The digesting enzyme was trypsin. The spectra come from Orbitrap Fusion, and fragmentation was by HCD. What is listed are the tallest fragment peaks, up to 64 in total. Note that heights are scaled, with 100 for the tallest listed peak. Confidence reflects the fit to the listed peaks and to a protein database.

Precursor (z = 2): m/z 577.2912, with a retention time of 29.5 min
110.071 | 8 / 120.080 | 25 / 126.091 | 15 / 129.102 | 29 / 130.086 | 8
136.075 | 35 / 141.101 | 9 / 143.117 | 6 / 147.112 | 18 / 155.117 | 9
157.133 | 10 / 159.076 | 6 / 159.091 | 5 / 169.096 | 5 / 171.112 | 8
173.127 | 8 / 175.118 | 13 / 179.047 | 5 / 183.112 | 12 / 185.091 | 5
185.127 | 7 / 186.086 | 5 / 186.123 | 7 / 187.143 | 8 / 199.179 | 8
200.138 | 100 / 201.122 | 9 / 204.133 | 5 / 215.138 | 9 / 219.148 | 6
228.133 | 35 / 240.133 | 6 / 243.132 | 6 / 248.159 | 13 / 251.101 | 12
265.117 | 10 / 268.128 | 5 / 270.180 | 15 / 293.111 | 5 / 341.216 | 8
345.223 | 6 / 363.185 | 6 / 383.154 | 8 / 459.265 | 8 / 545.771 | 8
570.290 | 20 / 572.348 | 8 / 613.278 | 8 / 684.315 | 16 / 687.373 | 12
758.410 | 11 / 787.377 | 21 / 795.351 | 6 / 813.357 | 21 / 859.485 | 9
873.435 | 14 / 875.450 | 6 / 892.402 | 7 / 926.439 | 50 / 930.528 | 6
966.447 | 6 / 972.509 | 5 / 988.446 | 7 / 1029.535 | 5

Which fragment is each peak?
129.10  y1-H2O
130.09  y1-NH3
136.08  imm. Y
147.11  y1
159.08  int. AS
200.14  a2
215.14  int. LE-CO
228.13  b2
243.13  int. LE
248.16  y2
251.10  int. SY
341.22  b3
363.19  y3
613.28  y5
684.32  y6
795.35  y7-H2O
813.36  y7
926.44  y8

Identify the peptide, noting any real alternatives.
- NILEASYDTK - near certain

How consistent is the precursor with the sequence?
The error is +1.4 ppm, given a calculated m/z of 577.2904.

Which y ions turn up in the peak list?
y1, y2, y3, y5, y6, y7 and y8.

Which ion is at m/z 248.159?
m/z 248.159 is y2: the last 2 residues (TK), charge 1+.